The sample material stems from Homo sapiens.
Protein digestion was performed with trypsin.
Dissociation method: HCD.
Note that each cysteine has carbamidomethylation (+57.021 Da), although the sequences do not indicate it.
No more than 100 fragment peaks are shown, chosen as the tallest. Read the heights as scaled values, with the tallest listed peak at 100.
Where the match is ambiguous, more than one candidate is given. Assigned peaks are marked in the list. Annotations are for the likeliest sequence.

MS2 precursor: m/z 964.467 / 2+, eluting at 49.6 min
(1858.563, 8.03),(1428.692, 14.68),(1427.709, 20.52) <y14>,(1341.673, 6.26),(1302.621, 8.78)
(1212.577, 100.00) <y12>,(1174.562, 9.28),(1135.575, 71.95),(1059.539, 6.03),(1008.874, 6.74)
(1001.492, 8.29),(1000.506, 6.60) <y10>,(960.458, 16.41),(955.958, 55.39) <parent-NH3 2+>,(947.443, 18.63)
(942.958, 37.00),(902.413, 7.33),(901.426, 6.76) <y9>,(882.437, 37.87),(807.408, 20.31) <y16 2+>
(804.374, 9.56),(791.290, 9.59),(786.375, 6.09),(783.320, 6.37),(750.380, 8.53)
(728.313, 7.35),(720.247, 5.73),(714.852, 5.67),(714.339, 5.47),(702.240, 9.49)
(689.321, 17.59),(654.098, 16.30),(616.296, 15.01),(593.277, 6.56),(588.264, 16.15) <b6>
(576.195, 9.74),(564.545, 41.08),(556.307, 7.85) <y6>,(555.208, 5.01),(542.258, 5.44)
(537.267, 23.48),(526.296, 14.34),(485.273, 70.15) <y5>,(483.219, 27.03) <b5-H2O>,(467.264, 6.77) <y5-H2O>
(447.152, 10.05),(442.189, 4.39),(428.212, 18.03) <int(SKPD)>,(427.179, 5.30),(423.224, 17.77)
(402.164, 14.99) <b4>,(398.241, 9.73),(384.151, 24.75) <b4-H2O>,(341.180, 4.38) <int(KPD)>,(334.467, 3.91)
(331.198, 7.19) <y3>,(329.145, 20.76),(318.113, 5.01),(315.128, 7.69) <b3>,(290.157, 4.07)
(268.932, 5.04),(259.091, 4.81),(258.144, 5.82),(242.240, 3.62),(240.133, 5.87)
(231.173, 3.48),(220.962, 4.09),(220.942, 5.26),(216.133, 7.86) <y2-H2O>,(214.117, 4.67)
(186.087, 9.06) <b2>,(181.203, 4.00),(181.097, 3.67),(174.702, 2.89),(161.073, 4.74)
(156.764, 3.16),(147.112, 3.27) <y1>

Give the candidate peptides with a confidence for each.
[Carbamyl]-AAESVSKPDVSEEAPGPSK 99%

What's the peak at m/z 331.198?
It is y3 at m/z 331.198: the last 3 residues (PSK), charge 1+.